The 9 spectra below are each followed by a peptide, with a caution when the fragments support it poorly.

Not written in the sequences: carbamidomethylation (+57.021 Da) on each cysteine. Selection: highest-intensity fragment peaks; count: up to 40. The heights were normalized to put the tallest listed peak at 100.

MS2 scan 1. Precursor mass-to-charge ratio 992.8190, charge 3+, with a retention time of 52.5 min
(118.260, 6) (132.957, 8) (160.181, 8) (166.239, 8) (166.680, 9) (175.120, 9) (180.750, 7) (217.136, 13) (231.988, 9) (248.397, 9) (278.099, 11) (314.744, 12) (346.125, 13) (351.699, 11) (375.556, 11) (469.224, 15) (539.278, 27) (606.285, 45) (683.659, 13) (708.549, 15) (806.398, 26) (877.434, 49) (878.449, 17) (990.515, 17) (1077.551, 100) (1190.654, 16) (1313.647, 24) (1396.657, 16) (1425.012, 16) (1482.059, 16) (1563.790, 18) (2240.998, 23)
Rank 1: LMSFHQNLQDVTEDQLSLASIHYMR (90%)
Formula: C129H202N36O41S2
Calculated monoisotopic mass: 2975.4270 Da
Backbone bonds with an ion: 9 of 24
Observed mass: 2975.435 Da
Peak annotations:
175.120 y1
217.136 a2
346.125 internal-TED
469.224 y3
539.278 y9++
606.285 y4
806.398 y6
877.434 y7
990.515 y8
1077.551 y9
1190.654 y10
1313.647 b11
1396.657 b12-H2O

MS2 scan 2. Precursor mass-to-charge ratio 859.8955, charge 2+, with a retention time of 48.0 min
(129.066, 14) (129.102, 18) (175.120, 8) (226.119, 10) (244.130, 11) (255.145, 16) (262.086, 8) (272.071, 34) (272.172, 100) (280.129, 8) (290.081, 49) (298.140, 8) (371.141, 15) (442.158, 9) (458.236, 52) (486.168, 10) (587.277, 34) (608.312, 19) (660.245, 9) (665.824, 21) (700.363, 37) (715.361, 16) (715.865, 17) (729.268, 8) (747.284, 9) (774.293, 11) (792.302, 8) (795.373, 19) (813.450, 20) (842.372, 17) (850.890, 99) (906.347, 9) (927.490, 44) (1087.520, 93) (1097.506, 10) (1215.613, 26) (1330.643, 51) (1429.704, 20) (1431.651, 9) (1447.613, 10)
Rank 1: ECVDKCNLLEGEPR (99%)
Formula: C69H115N21O26S2
Calculated monoisotopic mass: 1717.7764 Da
Backbone bonds with an ion: 12 of 13
Observed mass: 1717.776 Da
Peak annotations:
175.120 y1
244.130 internal-DK
255.145 y2-NH3
262.086 a2
272.071 b2-H2O
272.172 y2
290.081 b2
371.141 b3-H2O
458.236 y4
486.168 b4-H2O
587.277 y5
608.312 y10++
665.824 y11++
700.363 y6
715.361 y12++
715.865 y12++ iso1
774.293 b6-H2O
792.302 b6
795.373 y13++
813.450 y7
850.890 p-H2O++
906.347 b7
927.490 y8
1087.520 y9
1215.613 y10
1330.643 y11
1429.704 y12
1447.613 b12

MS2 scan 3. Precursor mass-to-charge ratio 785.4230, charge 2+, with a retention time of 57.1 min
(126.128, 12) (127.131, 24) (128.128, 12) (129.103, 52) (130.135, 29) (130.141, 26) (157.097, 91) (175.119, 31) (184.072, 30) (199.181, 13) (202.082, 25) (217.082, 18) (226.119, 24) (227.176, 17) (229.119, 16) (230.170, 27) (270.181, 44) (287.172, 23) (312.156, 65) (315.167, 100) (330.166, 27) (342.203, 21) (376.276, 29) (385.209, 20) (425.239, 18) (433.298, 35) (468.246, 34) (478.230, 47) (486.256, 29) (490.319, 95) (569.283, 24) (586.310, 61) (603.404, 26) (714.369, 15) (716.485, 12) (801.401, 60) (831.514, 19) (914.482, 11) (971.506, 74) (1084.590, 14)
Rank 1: (+43.01)-LLDTIGISQPQWR (99%)
Formula: C70H112N20O21
Calculated monoisotopic mass: 1568.8311 Da
Backbone bonds with an ion: 10 of 12
Observed mass: 1568.831 Da
Peak annotations:
129.103 a1
157.097 b1
175.119 y1
217.082 internal-DT
226.119 internal-QP
229.119 internal-LD
270.181 b2
312.156 internal-LDT-H2O
330.166 internal-LDT
385.209 b3
468.246 b4-H2O
486.256 b4
569.283 y4-NH3
586.310 y4
714.369 y5
801.401 y6
914.482 y7
971.506 y8
1084.590 y9

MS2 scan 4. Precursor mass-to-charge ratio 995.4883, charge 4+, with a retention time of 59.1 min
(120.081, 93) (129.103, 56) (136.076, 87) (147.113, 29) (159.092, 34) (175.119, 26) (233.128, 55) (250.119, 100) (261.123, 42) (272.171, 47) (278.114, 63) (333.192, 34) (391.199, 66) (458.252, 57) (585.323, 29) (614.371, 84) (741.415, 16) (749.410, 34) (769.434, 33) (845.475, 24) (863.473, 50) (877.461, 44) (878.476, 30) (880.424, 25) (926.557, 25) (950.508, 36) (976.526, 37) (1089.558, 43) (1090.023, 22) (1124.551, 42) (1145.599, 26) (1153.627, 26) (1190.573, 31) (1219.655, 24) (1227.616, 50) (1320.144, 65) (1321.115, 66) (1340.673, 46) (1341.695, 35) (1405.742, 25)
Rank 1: NYLSPTFKEFIPYMANEYNFQYELVQYKWPR (90%)
Formula: C191H264N42O50S
Calculated monoisotopic mass: 3977.9127 Da
Backbone bonds with an ion: 11 of 30
Observed mass: 3977.924 Da
Peak annotations:
120.081 imm F
136.076 imm Y
159.092 imm W
175.119 y1
233.128 internal-PY-CO
250.119 a2
261.123 internal-PY
272.171 y2
278.114 b2
391.199 b3
458.252 y3
749.410 y5
877.461 y6
880.424 y20+++
976.526 y7
1124.551 y17++
1227.616 b10
1320.144 y20++
1340.673 b11

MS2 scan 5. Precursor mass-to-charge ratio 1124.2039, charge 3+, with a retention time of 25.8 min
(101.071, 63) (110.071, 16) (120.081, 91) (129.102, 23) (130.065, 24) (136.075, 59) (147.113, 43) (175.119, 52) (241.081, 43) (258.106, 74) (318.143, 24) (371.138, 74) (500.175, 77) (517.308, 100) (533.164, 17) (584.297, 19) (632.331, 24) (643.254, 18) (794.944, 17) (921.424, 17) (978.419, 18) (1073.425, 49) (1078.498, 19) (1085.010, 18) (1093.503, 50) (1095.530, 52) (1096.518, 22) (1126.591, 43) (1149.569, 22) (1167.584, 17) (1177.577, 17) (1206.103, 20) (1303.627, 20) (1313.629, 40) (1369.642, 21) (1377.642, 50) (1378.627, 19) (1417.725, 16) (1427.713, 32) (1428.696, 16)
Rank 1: EMQEVETNLQEVVFDYLHATAYQN(+0.98)TALGR (60%)
Observed mass: 3369.590 Da
Peak annotations:
101.071 imm Q
110.071 imm H
120.081 imm F
136.075 imm Y
175.119 y1
258.106 internal-QE
371.138 b3-H2O
500.175 b4-H2O
517.308 y5
632.331 y6
921.424 y16++
1078.498 y10-NH3
1085.010 y19++
1095.530 y10
1149.569 y11-NH3
1303.627 y12
1377.642 y24++

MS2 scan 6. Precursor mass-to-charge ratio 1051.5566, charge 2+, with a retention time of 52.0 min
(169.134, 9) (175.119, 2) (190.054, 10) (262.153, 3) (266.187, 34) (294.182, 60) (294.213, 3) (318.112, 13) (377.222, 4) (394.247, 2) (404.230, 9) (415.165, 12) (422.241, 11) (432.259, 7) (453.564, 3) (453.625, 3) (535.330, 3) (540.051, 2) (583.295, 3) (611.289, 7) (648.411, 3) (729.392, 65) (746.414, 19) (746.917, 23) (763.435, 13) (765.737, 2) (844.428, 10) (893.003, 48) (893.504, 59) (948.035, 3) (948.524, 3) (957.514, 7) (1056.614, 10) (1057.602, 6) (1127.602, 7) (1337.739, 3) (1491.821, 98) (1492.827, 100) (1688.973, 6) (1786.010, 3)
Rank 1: (+42.01)-M(+15.99)QPPVPGPLGLLDPAEGLSR (99%)
Formula: C93H152N24O29S
Calculated monoisotopic mass: 2101.0878 Da
Backbone bonds with an ion: 12 of 19
Observed mass: 2101.099 Da
Peak annotations:
175.119 y1
190.054 b1
262.153 y2
294.182 internal-PPV
318.112 b2
415.165 b3
422.241 internal-QPPV
432.259 y4
583.295 a5
611.289 b5
729.392 y7
746.414 y15++
746.917 y15++ iso1
844.428 y8
893.003 y18++
893.504 y18++ iso1
948.035 y19-H2O++
948.524 y19-NH3++
957.514 y9
1127.602 y11
1337.739 y13
1491.821 y15
1492.827 y15 iso1

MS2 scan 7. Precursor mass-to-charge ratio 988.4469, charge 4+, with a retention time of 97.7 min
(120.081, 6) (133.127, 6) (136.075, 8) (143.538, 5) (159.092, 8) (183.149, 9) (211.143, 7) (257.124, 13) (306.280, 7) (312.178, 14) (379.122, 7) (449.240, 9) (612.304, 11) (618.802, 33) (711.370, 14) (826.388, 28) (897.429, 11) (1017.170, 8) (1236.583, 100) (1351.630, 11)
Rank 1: GSMYMQQQQPLLSTQDFNMAADIDPQNADVYHHR via the M+1 peak (15%) / GSMYMQQQQPLLSTQDFN(+0.98)MAADIDPQNADVYHHR (10%) / GSMYMQQQ(+0.98)QPLLSTQDFNMAADIDPQNADVYHHR (5%) / GSMYMQQQQ(+0.98)PLLSTQDFNMAADIDPQNADVYHHR (5%)
Observed mass: 3949.758 Da (M+1 peak)
Peak annotations (top candidate):
120.081 imm F
136.075 imm Y
183.149 internal-PL-CO
211.143 internal-PL
257.124 internal-QQ
312.178 y2
449.240 y3
612.304 y4
618.802 y10++
711.370 y5
826.388 y6
897.429 y7
1236.583 y10
1351.630 y11

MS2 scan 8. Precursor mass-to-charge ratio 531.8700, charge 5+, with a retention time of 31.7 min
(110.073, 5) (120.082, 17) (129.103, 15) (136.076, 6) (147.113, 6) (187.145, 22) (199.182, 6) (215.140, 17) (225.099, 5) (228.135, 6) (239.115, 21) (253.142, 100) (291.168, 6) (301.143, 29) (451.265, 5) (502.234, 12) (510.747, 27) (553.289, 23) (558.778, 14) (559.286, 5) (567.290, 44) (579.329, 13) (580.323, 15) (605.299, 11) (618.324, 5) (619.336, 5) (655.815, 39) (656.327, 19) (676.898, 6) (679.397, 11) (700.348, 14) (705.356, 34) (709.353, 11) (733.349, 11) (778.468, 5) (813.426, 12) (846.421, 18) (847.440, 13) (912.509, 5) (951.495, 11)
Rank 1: SHDLKPNGGNILVTEENKEEYIR (90%)
Formula: C114H183N33O40
Calculated monoisotopic mass: 2654.3300 Da
Backbone bonds with an ion: 9 of 22
Observed mass: 2654.314 Da
Peak annotations:
110.073 imm H
136.076 imm Y
225.099 b2
451.265 y3
502.234 b10-NH3++
510.747 b10++
558.778 b11-NH3++
567.290 b11++
605.299 y9++
655.815 y10++
705.356 y11++
709.353 y5
951.495 y7

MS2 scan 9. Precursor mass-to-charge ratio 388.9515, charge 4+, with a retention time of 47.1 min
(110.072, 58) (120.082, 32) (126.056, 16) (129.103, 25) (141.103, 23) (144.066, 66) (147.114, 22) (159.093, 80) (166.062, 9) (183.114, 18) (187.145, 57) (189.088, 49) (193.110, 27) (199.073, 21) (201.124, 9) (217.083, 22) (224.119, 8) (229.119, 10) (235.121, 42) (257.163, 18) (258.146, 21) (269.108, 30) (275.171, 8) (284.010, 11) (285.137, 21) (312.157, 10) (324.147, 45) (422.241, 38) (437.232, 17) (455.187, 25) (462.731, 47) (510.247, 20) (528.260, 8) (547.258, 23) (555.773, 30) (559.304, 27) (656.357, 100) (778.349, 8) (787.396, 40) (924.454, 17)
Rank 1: LDTLWHMPHFQK (99%)
Formula: C73H105N19O17S
Calculated monoisotopic mass: 1551.7657 Da
Backbone bonds with an ion: 9 of 11
Observed mass: 1551.777 Da
Peak annotations:
110.072 imm H
120.082 imm F
129.103 y1-H2O
147.114 y1
159.093 imm W
189.088 internal-DT-CO
199.073 internal-DT-H2O
201.124 a2
217.083 internal-DT
229.119 b2
235.121 internal-PH
257.163 y2-H2O
258.146 y2-NH3
269.108 internal-HM
275.171 y2
285.137 internal-HF
312.157 b3-H2O
324.147 internal-WH
422.241 y3
437.232 internal-LWH
455.187 internal-WHM
462.731 y7++
510.247 internal-PHFQ
547.258 y8-NH3++
555.773 y8++
559.304 y4
656.357 y5
787.396 y6
924.454 y7

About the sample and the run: Taxonomy: Homo sapiens. Digestion protease: trypsin. Dissociation method: HCD.